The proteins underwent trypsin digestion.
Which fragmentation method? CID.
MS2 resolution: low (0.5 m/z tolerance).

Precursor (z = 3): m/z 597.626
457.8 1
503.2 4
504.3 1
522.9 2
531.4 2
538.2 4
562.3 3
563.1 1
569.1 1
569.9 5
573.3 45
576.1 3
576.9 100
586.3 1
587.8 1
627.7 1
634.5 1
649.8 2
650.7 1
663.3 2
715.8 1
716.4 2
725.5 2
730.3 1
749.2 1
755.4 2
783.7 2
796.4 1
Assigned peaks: 503.2 [y8++]; 538.2 [b9++]
Possible peptides:
1) LLEMEGLEC[+57.0215]ELDALR, 60%
Neutral mass: 1789.856 Da